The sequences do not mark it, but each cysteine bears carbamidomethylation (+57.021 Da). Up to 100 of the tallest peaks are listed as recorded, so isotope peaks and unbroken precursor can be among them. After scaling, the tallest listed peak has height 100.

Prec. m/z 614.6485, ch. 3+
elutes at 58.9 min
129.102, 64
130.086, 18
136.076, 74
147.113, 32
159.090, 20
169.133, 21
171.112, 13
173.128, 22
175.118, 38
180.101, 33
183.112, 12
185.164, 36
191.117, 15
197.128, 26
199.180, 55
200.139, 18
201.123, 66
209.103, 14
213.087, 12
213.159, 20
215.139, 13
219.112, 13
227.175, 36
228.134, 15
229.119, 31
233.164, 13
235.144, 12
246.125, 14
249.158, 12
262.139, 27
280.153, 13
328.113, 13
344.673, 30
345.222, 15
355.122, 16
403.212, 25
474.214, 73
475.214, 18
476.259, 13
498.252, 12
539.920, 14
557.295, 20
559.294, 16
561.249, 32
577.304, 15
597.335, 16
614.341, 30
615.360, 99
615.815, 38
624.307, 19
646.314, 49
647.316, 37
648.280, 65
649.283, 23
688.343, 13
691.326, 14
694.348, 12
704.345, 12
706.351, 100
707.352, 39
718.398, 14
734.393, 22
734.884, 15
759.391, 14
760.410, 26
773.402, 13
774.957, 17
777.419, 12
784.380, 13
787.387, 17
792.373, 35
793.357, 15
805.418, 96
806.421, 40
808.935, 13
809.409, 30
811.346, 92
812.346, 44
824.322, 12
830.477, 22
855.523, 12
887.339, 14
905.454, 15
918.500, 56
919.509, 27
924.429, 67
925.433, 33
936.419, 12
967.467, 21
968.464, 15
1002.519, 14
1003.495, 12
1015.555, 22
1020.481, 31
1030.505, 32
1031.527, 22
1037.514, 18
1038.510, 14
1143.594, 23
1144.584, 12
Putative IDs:
1. HAPGLTEVIIYSSPDDK, probability 0.99
PTMs: none
Chemical formula: C82H128N20O28
Monoisotopic mass: 1840.9207 Da
Precursor mass error: +1.6 ppm
Share of listed intensity explained: 47%
Bond coverage: 12 of 16
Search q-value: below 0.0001
Neutral mass: 1840.924 Da
Peak annotations: b7 706.35; b8 805.42; y7 811.35; immonium Y 136.08; y4 474.21; y8 924.43; y6 648.28; y1-H2O 129.10; b9 918.50; y7 M+1 812.35; b8 M+1 806.42; b7 M+1 707.35; y8 M+1 925.43; y5 561.25; y1 147.11; y9-NH3 1020.48; b7-H2O^2 344.67; y2 262.14; b9 M+1 919.51; b8^2 403.21; y6 M+1 649.28; y11-H2O^2 624.31; y1-NH3 130.09; y9 1037.51; y4 M+1 475.21; b6-H2O 559.29; b6 577.30; y9 M+1 1038.51; b2 209.10; b7-H2O 688.34; b5 476.26; b6-H2O^2 280.15; PDD internal 328.11; a8 777.42; PGLTE internal 498.25

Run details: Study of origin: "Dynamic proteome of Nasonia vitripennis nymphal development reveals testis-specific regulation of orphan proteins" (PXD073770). Source species: Nasonia vitripennis. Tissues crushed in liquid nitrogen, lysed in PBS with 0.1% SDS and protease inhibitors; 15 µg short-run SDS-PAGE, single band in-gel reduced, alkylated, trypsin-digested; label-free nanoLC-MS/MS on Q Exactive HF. enzyme=trypsin. What were the spectra measured on? Q Exactive HF.